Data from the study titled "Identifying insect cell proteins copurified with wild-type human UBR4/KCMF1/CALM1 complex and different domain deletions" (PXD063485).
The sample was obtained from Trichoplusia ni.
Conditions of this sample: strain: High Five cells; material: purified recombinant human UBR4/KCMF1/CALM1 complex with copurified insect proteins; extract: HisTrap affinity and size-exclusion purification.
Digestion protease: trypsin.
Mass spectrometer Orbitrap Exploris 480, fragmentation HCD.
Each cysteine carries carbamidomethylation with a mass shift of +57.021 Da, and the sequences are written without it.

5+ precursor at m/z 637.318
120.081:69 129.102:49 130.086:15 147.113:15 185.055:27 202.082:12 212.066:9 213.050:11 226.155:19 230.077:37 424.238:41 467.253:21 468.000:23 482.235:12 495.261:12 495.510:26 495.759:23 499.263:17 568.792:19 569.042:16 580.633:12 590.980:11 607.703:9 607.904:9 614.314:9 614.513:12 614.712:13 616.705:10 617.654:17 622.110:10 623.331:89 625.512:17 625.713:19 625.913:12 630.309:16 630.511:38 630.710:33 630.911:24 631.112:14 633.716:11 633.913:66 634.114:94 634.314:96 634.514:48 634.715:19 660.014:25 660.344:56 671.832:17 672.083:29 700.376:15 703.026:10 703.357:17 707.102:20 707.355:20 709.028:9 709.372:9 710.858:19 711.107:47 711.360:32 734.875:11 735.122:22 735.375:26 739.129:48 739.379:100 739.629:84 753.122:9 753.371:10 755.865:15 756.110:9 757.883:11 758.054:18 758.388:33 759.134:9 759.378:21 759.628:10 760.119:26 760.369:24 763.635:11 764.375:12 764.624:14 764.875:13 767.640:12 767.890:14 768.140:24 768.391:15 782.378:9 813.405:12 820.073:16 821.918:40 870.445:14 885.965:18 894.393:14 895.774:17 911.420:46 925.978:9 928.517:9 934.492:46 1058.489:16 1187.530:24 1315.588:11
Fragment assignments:
120.081 imm. F
129.102 y1-H2O
130.086 y1-NH3
147.113 y1
202.082 a2
212.066 b2-H2O
213.050 b2-NH3
230.077 b2
424.238 y10^3
467.253 y11^3
482.235 b4-NH3
499.263 b4
590.980 y14^3
614.314 y25^5
614.513 y25^5 M+1
614.712 y25^5 M+2
623.331 y15^3
633.716 p-H2O^5
633.913 p-NH3^5
634.114 p-NH3^5 M+1
634.314 p-NH3^5 M+2
634.514 p-NH3^5 M+3
700.376 y11^2
709.028 y17^3
757.883 y12^2
758.054 y18^3
758.388 y18^3 M+1
782.378 b7
813.405 y13-NH3^2
820.073 y20^3
821.918 y13^2
885.965 y14^2
894.393 b8-NH3
911.420 b8
925.978 y15-NH3^2
928.517 y8
934.492 y15^2
1058.489 b9
1187.530 b10
1315.588 b11
Possible peptides:
  DNLRPEGEFEQPKQDEWRPAERVTQK, probability 0.99
Modifications: none; Chemical formula: C137H212N42O46; Monoisotopic mass: 3181.5541 Da; Explained intensity: 46%; Backbone bonds with an ion: 16 of 25; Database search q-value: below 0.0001; Species: Trichoplusia ni; Order not shown by the fragments: L3-R4, P5-E6, W17-R18, P19-Q25